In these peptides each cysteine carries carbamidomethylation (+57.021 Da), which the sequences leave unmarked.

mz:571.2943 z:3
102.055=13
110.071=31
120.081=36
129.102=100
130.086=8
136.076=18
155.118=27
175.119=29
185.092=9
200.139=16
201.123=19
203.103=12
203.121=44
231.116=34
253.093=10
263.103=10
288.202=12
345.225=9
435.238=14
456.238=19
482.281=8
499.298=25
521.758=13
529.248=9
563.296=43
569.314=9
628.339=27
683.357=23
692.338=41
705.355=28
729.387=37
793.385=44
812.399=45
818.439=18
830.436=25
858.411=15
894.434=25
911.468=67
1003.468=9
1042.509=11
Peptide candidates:
1. AKFDVSGLTTEQM[+15.9949]LR, secure
Modified residues: oxidation on M13; Error: -0.0 ppm; Matched intensity: 48%; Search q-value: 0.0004; Taxon: Homo sapiens; Precursor neutral mass: 1710.861 Da; Order not fixed by the main ion series: A1-K2, F3-G7
Matched peaks: imm E (102.055), imm F (120.081), y1+ (175.119), b2+ (200.139), y2+ (288.202), y3+ (435.238), y4-CH4SO+ (499.298), y4+ (563.296), y5-CH4SO+ (628.339), y5+ (692.338), b7+ (705.355), y6-CH4SO+ (729.387), y6+ (793.385), y14-NH3++ (812.399), b8+ (818.439), y7-CH4SO+ (830.436), y7+ (894.434)

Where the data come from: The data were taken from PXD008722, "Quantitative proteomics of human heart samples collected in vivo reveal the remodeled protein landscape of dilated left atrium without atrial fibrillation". Material from Homo sapiens was analysed. The sample: material: right atrium biopsy; clinical group: mitral valve regurgitation; fraction: 11. Cleavage enzyme: trypsin. Spectra were acquired by HCD fragmentation; the instrument was Q Exactive.